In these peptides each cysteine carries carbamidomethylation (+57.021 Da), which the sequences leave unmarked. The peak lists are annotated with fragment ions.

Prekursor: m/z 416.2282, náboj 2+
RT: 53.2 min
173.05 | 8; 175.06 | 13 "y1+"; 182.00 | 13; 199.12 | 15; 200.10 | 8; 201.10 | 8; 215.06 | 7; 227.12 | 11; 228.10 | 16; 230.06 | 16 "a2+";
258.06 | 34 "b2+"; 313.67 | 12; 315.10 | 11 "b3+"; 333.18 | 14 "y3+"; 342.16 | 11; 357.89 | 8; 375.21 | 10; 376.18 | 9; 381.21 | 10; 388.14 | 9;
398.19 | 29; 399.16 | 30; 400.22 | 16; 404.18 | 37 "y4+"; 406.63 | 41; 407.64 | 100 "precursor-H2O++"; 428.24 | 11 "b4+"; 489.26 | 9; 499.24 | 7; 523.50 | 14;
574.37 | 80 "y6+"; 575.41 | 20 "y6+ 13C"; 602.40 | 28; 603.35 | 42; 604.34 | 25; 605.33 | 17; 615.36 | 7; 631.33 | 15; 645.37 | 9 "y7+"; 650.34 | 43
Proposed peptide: WAGIAGTR (confidence 99%)
Mods: none
Molecular formula: C37H58N12O10
Calculated monoisotopic mass: 830.4399 Da
Precursor error: +2.4 ppm
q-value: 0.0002
Source protein: Peptidase, M3 (Thimet oligopeptidase) family (MXAN_7104, Q1CWK6)
Position in protein: 453-460
Neutral mass: 830.442 Da

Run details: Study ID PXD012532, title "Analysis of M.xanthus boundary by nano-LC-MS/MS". The sample was taken from Myxococcus xanthus DK 1622. Conditions of this sample: strain: DK1622; material: colony cells from interaction zone; medium: CTT agar (1.5%); pairing: wild type with wild type (non-boundary); genotype: wild type. The protein sample was treated with trypsin for digestion. Mass spectrometer LTQ Orbitrap Velos, fragmentation CID. Expect fragment mass errors of up to 0.5 m/z.